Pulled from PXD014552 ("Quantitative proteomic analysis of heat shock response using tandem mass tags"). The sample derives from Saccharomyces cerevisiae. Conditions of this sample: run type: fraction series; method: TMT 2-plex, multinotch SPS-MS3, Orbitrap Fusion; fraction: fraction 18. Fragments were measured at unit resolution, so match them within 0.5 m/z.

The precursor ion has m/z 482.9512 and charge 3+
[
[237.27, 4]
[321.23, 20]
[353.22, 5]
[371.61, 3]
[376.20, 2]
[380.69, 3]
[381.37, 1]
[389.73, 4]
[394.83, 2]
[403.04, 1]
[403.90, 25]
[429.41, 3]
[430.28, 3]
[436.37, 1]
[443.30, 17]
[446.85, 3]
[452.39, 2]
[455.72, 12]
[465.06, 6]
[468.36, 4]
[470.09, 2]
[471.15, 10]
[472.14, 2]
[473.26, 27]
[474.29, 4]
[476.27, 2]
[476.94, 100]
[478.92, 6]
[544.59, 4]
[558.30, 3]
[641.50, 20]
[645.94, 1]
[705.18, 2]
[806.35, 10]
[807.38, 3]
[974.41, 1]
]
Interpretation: (tmt)-VTQM(ox)TPAPK(tmt) [confident, 99%]
Modified residues: a TMT 6/10/11-plex tag on the N-terminus, oxidation on M4 and a TMT 6/10/11-plex tag on K9
Chemical formula: C58[13C]8H113N13[15N]2O18S
Calculated mass: 1445.8318 Da
Precursor error: -0.0 ppm
Bonds covered: 6 of 8
Source protein: Large ribosomal subunit protein eL36B (RPL36B, O14455)
Position in protein: 17-25
Taxon: Saccharomyces cerevisiae
Neutral mass: 1445.832 Da
Stretches of unproven order: V1-T2, P8-K9
Peak assignments: 473.26 [y2]; 237.27 [y2 2+]; 641.50 [y4]; 321.23 [y4 2+]; 371.61 [y5 2+]; 430.28 [b2]; 558.30 [b3]; 353.22 [b4 2+]; 806.35 [b5]; 403.90 [b5 2+]; 452.39 [b6 2+]; 974.41 [b7]; 394.83 [b5-H2O 2+]; 443.30 [b6-H2O 2+]; 478.92 [b7-H2O 2+]; 476.94 [p-H2O 3+]; 474.29 [y2 M+1]; 807.38 [b5 M+1]